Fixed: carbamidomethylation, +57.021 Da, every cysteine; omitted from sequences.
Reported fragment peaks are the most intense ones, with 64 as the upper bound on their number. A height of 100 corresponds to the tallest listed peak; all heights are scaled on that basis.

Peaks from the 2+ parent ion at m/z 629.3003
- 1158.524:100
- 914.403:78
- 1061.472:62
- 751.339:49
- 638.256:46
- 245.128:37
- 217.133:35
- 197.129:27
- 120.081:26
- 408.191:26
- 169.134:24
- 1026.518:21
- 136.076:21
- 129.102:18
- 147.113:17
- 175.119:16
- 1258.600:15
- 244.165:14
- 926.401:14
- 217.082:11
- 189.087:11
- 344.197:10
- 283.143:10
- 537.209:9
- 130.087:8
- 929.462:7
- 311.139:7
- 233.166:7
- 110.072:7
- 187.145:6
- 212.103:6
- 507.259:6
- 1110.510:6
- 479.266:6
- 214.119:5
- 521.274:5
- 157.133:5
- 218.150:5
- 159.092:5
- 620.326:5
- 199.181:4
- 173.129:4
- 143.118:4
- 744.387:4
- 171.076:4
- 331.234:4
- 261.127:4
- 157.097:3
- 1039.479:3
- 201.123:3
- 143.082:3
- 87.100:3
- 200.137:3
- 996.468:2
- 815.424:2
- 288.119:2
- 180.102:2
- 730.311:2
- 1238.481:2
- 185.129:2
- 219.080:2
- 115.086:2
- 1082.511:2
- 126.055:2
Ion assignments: 1158.52 = y9; 914.40 = y7; 1061.47 = y8; 751.34 = y6; 638.26 = y5; 245.13 = internal PF; 217.13 = internal PF-CO; 197.13 = b2; 120.08 = imm F; 408.19 = internal PFY; 169.13 = a2; 136.08 = imm Y; 175.12 = y1; 344.20 = b3; 283.14 = internal FY-CO; 537.21 = y4; 311.14 = internal FY; 507.26 = b4; 479.27 = a4; 521.27 = internal PFYI
Top hit: VPFYITCSDR
Confidence in the match: 99%
Modifications: only the fixed ones; Chemical formula: C56H84N14O17S; Bond coverage: 7 of 9; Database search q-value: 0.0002

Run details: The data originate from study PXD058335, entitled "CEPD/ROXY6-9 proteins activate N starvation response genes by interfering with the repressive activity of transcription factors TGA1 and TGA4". Sample species: Arabidopsis thaliana. The sample: strain: Col-0; material: root; treatment: biotin 150 µM, 1 h; extract: streptavidin pull-down of biotinylated proteins. The digesting enzyme was trypsin. The peptides were measured on Q Exactive HF. Multiply charged fragments may be listed at their singly charged m/z, since the data were charge-deconvoluted.